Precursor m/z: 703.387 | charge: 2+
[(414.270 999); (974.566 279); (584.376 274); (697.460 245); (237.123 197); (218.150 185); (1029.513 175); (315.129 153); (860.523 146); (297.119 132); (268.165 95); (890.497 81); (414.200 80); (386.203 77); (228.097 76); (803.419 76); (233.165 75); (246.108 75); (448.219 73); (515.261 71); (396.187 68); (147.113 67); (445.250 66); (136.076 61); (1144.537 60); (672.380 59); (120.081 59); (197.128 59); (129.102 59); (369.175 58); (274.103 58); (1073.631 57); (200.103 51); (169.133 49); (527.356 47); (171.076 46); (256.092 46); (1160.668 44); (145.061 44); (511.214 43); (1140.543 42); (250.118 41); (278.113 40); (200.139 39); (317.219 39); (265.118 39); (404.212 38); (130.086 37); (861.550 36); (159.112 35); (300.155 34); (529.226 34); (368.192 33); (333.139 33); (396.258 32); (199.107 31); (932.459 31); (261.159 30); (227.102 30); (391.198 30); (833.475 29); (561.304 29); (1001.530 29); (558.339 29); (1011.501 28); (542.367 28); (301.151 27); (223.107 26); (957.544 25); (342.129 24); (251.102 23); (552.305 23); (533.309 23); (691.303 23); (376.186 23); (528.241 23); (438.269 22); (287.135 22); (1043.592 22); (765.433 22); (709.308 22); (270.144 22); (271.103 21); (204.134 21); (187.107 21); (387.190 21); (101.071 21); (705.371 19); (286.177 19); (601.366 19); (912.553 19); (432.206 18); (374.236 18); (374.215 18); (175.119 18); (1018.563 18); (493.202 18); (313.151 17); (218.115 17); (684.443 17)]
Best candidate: SGTSVNYLGIPVAK (high)
PTMs: none
Bonds covered: 12 of 13
Protein match: Uncharacterized protein (PBR_0176, D8DZW9)
Position in protein: 302-315
Peak annotations: 129.10 = y1-H2O; 130.09 = y1-NH3; 136.08 = imm. Y; 145.06 = b2; 147.11 = y1; 159.11 = int(SV-CO); 169.13 = int(PV-CO); 187.11 = int(SV); 197.13 = int(PV); 200.14 = y2-H2O; 218.12 = a3; 218.15 = y2; 228.10 = b3-H2O; 246.11 = b3; 250.12 = int(NY-CO); 268.17 = int(GIP); 278.11 = int(NY); 301.15 = int(SVN); 315.13 = b4-H2O; 317.22 = y3; 333.14 = b4; 391.20 = int(NYL); 396.26 = y4-H2O; 404.21 = a5; 414.20 = b5-H2O; 414.27 = y4; 432.21 = b5; 448.22 = int(NYLG); 527.36 = y5; 528.24 = b6-H2O; 529.23 = b6-NH3; 584.38 = y6; 691.30 = b7-H2O; 697.46 = y7; 709.31 = b7; 860.52 = y8; 957.54 = y9-NH3; 974.57 = y9; 1073.63 = y10; 1160.67 = y11
Likely co-fragmented peptide: DGTLQGPAIELYK, charge 2, m/z 702.87; its peaks: 274.10 = b3; 387.19 = b4; 552.31 = y4; 833.48 = y7; 890.50 = y8

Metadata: Taxonomy: Segatella baroniae B14. Conditions of this sample: strain: B14; material: cells; medium: M2-B. Protease used: trypsin. Acquisition details: instrument Q Exactive HF, fragmentation HCD.